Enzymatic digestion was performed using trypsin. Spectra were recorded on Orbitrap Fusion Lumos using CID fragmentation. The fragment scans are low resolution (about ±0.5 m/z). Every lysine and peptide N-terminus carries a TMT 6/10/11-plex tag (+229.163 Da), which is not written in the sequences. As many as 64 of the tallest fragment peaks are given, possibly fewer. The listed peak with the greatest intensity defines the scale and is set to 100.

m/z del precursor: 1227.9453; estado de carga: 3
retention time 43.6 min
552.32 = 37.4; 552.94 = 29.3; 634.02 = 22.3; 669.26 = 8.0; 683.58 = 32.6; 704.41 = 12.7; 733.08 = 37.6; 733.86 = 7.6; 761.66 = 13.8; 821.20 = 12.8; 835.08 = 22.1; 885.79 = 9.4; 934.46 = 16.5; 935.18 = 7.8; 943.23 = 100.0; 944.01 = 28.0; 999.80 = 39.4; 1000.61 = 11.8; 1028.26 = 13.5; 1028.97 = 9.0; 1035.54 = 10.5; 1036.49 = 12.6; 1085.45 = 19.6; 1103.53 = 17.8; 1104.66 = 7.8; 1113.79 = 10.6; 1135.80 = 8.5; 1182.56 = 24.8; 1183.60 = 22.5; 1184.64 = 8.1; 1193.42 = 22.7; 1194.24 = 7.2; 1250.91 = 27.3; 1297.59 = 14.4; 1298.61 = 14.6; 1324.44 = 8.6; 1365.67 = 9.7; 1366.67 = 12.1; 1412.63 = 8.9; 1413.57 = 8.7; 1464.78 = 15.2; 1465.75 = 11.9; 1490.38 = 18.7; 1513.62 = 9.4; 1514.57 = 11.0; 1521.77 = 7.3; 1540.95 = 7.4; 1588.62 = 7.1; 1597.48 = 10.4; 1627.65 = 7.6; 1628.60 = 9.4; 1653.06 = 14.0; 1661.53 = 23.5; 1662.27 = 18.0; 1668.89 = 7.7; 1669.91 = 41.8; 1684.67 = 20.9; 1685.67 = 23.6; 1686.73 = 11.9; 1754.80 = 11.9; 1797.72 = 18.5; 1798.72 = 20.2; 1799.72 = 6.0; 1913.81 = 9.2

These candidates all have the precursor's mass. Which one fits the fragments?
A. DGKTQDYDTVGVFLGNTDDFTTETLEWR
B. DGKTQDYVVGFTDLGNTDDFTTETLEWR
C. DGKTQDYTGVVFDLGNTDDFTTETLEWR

DGKTQDYVVGFTDLGNTDDFTTETLEWR, choice B. Ion matches (b and y): 24 for A, 32 for B and 25 for C.

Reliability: 0.99
Explained peaks: 552.32: b(6)^2, 634.02: b(7)^2, 683.58: b(8)^2, 704.41: y(5), 733.08: b(9)^2, 761.66: b(10)^2, 835.08: b(11)^2, 934.46: y(7), 943.23: b(13)^2, 999.80: b(14)^2, 1028.26: b(15)^2, 1035.54: y(8), 1085.45: b(16)^2 or b(6)-H2O, 1103.53: b(6), 1104.66: b(6)+i, 1135.80: b(17)^2, 1182.56: y(9), 1183.60: y(9)+i, 1193.42: b(18)^2, 1250.91: b(19)^2, 1297.59: y(10), 1298.61: y(10)+i, 1324.44: b(20)^2, 1365.67: b(8), 1412.63: y(11), 1413.57: y(11)+i, 1464.78: b(9), 1465.75: b(9)+i, 1513.62: y(12), 1514.57: y(12)+i, 1521.77: b(10), 1627.65: y(13), 1628.60: y(13)+i, 1661.53: b(26)^2, 1668.89: b(11), 1684.67: y(14), 1685.67: y(14)+i, 1754.80: b(27)^2, 1797.72: y(15), 1798.72: y(15)+i